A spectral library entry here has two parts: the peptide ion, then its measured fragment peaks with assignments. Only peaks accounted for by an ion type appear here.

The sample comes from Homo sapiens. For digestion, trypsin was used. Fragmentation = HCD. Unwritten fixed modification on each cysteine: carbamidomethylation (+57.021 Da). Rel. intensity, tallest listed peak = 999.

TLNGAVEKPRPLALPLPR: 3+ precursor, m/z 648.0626
175.12 20 y1
187.15 659 a2
215.14 119 b2
228.14 26 internal LN
243.11 28 internal NGA
258.15 24 internal EK
538.67 27 y15(3+)
565.37 128 y10(2+)
576.69 216 y16(3+)
614.38 32 y17(3+)
629.41 170 y11(2+)
642.39 33 parent-17(3+)
693.94 186 y12(2+)
743.47 195 y13(2+)
778.99 77 y14(2+)
807.50 338 y15(2+)
856.01 209 y16-17(2+)
864.52 999 y16(2+)
876.57 35 y8
Est. probability: 0.99

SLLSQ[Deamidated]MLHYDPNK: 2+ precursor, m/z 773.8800
129.10 163 y1-18
130.09 64 y1-17
136.08 741 imm Y
147.11 142 y1
173.13 663 a2
201.12 730 b2
212.10 177 internal PN
251.15 68 internal LH
261.16 79 y2
314.21 160 b3
340.20 61 y3-18
358.21 999 y3
401.24 60 b4
416.16 230 internal HYD
473.23 165 y4
512.27 70 b5-18
636.30 204 y5
673.81 269 y11(2+)
883.47 58 a8
886.44 167 y7
911.47 80 b8
1017.48 204 y8
1146.52 154 y9
1189.55 501 b10
1233.55 588 y10
1346.63 302 y11
Est. probability: 0.99

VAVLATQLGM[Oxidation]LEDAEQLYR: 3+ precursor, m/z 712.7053
136.08 71 imm Y
143.12 219 a2
171.11 615 b2
175.12 267 y1
185.16 65 internal VL-28
205.06 116 internal GM[Oxidation]
212.10 43 internal TQ-18
213.16 90 internal VL
215.14 60 internal LE-28
230.11 163 internal TQ
242.15 67 internal QL
243.13 102 internal LE
270.18 484 b3
283.14 69 internal ATQ-18
284.20 181 internal AVL
301.15 68 internal ATQ
318.15 119 internal LGM[Oxidation]
338.18 419 y2
343.20 72 internal TQL
355.23 242 internal AVLA
355.27 64 a4
358.16 52 internal LED
383.27 128 b4
414.23 71 internal LATQ
426.31 51 a5
451.27 281 y3
454.30 134 b5
537.34 95 b6-18
562.30 63 y4-17
579.33 425 y4
665.40 93 b7-18
683.41 123 b7
708.37 387 y5
779.40 502 y6
782.38 46 y13-18(2+)
853.52 119 b9
894.43 999 y7
982.54 55 b10-18
1000.55 99 b10
1005.46 113 y8-18
1023.47 669 y8
1136.56 402 y9
1276.62 178 y11-64
1283.59 56 y10
1340.62 218 y11
1389.70 60 y12-64
1453.69 87 y12
Est. probability: 0.99

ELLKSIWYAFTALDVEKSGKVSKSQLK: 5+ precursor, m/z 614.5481
120.08 761 imm F
129.10 351 y1-18
136.08 999 imm Y
145.10 125 internal TA-28
159.09 636 imm W
173.09 110 internal TA
173.13 44 internal SI-28
191.12 288 internal AF-28
201.13 38 internal SI
207.11 185 internal YA-28
215.14 244 a2
219.11 129 internal AF
221.13 204 internal FT-28
231.11 101 internal FT-18
235.11 124 internal YA
242.19 51 y2-18
243.13 101 b2
249.12 133 internal FT
302.15 147 internal AFT-18
320.16 92 internal AFT
387.20 49 internal SIW
475.29 41 y4
515.30 100 internal KSIW
553.34 88 b5-18
606.69 49 y17(3+)
666.42 352 b6-18
684.43 99 b6
690.42 186 y6
709.43 49 y13(2+)
766.94 180 y14(2+)
767.44 206 y14(2+) iso1
789.49 101 y7
823.48 250 y15(2+)
852.50 266 b7-18
858.99 159 y16(2+)
859.50 183 y16(2+) iso1
870.51 220 b7
909.53 175 y17(2+)
983.06 35 y18(2+)
1015.57 54 b8-18
1033.59 45 b8
1061.64 111 y10
1104.62 34 b9
1189.72 37 y11
Est. probability: 0.99